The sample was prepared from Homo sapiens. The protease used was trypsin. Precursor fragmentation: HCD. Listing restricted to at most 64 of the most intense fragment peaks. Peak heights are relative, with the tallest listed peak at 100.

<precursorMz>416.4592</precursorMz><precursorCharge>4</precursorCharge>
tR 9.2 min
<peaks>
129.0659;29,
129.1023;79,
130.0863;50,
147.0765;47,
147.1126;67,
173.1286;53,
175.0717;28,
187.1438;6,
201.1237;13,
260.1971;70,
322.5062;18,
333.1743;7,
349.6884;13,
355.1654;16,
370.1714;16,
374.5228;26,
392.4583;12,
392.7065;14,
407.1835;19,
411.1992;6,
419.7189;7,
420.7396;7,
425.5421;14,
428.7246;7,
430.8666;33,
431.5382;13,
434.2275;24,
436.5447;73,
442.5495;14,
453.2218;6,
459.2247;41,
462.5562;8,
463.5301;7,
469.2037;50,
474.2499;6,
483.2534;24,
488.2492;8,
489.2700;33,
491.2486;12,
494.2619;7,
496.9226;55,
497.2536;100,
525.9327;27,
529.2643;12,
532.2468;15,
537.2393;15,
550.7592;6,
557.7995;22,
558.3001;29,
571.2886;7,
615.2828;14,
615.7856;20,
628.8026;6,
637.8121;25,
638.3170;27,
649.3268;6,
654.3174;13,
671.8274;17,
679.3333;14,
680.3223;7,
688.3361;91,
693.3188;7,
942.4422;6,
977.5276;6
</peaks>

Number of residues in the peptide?
Length: 14 residues.

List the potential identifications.
SSLTC[Carbamidomethyl]HHRLHTGEK (prob. 99%)

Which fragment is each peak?
129.1023,y1-H2O
130.0863,y1-NH3
147.0765,a2
147.1126,y1
175.0717,b2
333.1743,y3
420.7396,y7^2
425.5421,y10^3
434.2275,y4
459.2247,y11^3
489.2700,y8^2
496.9226,y12^3
525.9327,y13^3
557.7995,y9^2
558.3001,y9^2 isotope
571.2886,y5
628.8026,y10-H2O^2
637.8121,y10^2
638.3170,y10^2 isotope
679.3333,y11-H2O^2
688.3361,y11^2
977.5276,y8

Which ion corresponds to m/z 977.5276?
That peak, m/z 977.5276, is y8: the last 8 residues (HRLHTGEK), charge 1+.

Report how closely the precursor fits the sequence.
m/z (calc) = 416.4587; error = +1.2 ppm.

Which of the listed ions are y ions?
y1, y3, y4, y5, y7, y8, y9, y10, y11, y12 and y13.

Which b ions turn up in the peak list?
b2.